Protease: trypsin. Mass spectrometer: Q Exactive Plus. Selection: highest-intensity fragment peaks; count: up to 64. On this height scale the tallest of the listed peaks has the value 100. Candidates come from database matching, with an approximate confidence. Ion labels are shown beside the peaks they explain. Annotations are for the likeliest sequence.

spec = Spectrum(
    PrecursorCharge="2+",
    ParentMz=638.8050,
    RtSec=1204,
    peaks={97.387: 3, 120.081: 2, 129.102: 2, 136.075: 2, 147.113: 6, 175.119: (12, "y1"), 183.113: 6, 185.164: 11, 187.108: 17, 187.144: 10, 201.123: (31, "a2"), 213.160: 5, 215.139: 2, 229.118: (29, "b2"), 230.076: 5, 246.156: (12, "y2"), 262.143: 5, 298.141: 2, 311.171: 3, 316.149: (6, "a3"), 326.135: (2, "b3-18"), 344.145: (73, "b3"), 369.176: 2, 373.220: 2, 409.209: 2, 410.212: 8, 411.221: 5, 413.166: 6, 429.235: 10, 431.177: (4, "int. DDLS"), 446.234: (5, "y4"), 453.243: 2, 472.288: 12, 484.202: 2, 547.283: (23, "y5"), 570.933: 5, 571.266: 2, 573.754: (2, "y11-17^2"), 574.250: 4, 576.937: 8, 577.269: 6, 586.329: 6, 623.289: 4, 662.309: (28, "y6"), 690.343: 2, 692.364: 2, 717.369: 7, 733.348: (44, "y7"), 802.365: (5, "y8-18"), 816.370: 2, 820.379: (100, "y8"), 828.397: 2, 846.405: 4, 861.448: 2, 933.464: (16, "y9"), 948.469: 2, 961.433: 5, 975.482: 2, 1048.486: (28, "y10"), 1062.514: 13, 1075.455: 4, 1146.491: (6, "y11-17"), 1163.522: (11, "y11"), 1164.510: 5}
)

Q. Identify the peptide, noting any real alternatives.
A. LDDLSADTAEAR - confident

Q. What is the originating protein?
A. ATP-binding cassette sub-family F member 2 (NEZAVI_LOCUS5389, A0A9P0EA75), residues 205 to 216.

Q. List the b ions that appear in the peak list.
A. b2 and b3.

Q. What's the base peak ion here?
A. The signal at m/z 820.379 is annotated y8: the last 8 residues (SADTAEAR), charge 1+.